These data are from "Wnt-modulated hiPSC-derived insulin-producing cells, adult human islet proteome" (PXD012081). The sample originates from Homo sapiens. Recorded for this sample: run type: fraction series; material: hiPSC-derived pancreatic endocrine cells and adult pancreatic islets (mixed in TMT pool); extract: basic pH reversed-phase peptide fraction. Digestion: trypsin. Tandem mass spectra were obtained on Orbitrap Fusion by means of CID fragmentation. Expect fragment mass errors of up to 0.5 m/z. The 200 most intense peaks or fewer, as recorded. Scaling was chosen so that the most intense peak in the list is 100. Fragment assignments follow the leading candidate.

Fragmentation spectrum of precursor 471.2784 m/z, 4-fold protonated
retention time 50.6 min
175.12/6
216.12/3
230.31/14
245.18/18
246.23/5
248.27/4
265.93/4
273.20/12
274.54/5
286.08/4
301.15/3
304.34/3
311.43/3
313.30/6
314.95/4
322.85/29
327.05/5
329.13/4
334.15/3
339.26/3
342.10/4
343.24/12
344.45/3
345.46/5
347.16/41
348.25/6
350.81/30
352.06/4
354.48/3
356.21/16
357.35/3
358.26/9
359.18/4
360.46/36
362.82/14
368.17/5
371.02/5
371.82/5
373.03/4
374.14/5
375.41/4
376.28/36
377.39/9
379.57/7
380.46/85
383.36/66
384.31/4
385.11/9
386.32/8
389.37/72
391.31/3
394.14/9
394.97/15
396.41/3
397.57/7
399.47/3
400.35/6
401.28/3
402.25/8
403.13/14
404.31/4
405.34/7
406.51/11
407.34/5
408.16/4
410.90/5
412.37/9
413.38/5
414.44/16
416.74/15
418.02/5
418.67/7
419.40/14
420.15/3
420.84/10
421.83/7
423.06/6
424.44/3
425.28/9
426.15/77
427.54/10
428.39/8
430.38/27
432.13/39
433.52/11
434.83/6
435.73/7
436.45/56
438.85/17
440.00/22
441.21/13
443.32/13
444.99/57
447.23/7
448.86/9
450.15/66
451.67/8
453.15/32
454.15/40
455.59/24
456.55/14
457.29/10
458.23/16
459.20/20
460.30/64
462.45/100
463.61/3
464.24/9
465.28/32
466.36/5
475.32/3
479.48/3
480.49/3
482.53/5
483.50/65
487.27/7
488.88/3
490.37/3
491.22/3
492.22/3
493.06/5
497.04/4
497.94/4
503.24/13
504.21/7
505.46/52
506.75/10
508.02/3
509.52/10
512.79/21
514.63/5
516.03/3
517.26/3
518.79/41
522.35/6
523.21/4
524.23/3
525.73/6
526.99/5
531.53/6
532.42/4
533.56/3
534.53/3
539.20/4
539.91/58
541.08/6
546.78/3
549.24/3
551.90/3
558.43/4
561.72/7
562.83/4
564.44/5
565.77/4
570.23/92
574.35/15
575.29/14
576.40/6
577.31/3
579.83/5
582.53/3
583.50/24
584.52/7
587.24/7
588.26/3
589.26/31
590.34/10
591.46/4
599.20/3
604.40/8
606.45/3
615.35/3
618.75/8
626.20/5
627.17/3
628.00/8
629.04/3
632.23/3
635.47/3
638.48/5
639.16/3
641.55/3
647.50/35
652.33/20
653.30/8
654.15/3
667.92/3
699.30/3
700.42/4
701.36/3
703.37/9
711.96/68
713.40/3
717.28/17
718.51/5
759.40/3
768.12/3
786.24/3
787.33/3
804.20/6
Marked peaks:
175.12 y1 +R
347.16 y3 +GD
460.30 y4 +I
589.26 y5 +E
717.28 y6 +Q
459.20 y8++ +IS
362.82 b2++ +(tmt)-K(tmt)H
419.40 b3++ +L
483.50 b4++ +Q
539.91 b5++ +I
583.50 b6++ +S
389.37 b6+++
647.50 b7++ +Q
432.13 b7+++
711.96 b8++ +E
570.23 b11+++ +IGD
590.34 y5 13C
Possible peptides:
  (tmt)-K(tmt)HLQISQEIGDR - high, 99%
Modified residues: a TMT 6/10/11-plex tag on the N-terminus and a TMT 6/10/11-plex tag on K1 | Explained intensity: 26% | Backbone bonds with an ion: 9 of 11 | Protein: G-protein-signaling modulator 1 (GPSM1, Q86YR5) | Species: Homo sapiens | Order not fixed by the main ion series: K1-H2, G10-D11